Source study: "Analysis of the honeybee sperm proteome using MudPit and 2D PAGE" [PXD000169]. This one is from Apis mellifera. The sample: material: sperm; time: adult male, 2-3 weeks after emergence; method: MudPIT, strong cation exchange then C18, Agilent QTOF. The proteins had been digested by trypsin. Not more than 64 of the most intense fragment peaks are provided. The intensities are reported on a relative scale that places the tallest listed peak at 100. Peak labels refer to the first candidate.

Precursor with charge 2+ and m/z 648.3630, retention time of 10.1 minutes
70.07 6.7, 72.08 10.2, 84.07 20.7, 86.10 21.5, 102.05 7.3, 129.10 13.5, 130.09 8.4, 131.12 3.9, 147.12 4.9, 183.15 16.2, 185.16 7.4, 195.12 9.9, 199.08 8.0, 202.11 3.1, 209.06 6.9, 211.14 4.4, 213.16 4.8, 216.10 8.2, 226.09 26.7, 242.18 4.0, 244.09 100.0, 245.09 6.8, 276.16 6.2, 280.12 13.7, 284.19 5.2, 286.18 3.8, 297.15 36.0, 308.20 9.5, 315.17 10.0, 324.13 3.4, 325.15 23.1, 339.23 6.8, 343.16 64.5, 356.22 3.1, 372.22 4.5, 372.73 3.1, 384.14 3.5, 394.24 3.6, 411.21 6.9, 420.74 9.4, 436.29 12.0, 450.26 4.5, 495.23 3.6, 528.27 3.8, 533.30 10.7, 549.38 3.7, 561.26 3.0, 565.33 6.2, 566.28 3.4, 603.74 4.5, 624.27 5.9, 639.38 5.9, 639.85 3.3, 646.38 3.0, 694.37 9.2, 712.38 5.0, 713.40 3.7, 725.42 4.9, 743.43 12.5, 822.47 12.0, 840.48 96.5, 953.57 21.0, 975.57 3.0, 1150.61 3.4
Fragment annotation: 244.09 (b2) | 840.48 (y7) | 343.16 (b3) | 226.09 (b2-H2O) | 325.15 (b3-H2O) | 86.10 (imm. L/I) | 953.57 (y8) | 183.15 (int(LP-CO)) | 129.10 (y1-H2O) | 743.43 (y6) | 822.47 (y7-H2O) | 436.29 (int(PPIK)) | 533.30 (y4) | 72.08 (imm. V) | 315.17 (a3) | 195.12 (int(PP)) | 308.20 (int(LPP)) | 420.74 (y7++) | 130.09 (y1-NH3) | 216.10 (a2) | 102.05 (a1) | 245.09 (b2 13C) | 276.16 (y2) | 725.42 (y6-H2O) | 213.16 (int(VL)) | 372.22 (y6++) | 211.14 (int(LP)) | 242.18 (int(IK)) | 639.85 (parent-NH3++) | 646.38 (y5)
Suggested sequence: ENVLPPIKEEK [firm, 99%]
PTMs: none; Monoisotopic mass: 1294.7133 Da; Error: -1.4 ppm; Matched intensity: 71%; Backbone bonds with an ion: 7 of 10; Taxon: Apis mellifera